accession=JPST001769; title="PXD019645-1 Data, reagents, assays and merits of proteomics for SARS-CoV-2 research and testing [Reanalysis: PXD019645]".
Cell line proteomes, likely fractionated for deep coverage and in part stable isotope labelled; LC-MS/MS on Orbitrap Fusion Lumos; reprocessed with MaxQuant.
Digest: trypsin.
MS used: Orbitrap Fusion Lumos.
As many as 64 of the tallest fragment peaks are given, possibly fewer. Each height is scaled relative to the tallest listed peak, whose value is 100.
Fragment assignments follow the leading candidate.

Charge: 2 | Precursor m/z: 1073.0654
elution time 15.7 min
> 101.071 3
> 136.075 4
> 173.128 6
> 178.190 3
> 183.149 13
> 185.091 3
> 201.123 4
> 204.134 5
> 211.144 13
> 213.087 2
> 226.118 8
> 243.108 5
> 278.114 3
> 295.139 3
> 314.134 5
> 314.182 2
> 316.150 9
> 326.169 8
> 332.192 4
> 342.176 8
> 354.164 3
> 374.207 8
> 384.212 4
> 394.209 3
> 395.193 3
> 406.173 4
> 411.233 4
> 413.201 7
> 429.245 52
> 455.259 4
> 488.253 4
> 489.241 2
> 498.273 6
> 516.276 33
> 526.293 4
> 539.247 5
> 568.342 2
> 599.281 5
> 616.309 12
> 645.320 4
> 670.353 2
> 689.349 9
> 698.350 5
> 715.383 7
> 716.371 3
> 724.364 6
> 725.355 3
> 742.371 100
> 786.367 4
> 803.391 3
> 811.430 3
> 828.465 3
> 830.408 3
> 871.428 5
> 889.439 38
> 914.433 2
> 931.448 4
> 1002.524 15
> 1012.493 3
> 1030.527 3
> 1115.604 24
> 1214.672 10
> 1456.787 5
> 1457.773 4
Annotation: 204.134: y(2) +GK; 332.192: y(3) +Q; 429.245: y(4) +P; 516.276: y(5) +S; 645.320: y(6) +E; 742.371: y(7) +P; 889.439: y(8) +F; 1002.524: y(9) +L; 1115.604: y(10) +L; 1214.672: y(11) +V; 1456.787: y(13) +NQ; 201.123: b(2) +SL; 316.150: b(3) +D; 413.201: b(4) +P; 689.349: b(6) +LY; 803.391: b(7) +N; 931.448: b(8) +Q; 1030.527: b(9) +V; 314.182: y(3)-H2O; 411.233: y(4)-H2O; 724.364: y(7)-H2O; 871.428: y(8)-H2O; 395.193: b(4)-H2O; 786.367: b(7)-NH3; 173.128: a(2); 183.149: int(PL-CO); 185.091: int(SP); 211.144: int(PL); 213.087: int(DP); 226.118: int(PQ); 243.108: int(NQ); 278.114: int(YN); 314.134: int(PES); 326.169: int(LDP); 342.176: int(NQV); 374.207: int(PLY); 406.173: int(YNQ); 455.259: int(NQVL); 488.253: int(PLYN); 539.247: int(PESPQ); 616.309: int(PLYNQ); 101.071: immonium Q; 136.075: immonium Y
Match: SLDPLYNQVLLFPESPQGK, 99%
Chemical formula: C99H153N23O30 | Theoretical neutral mass: 2144.1154 Da | Matched intensity: 86%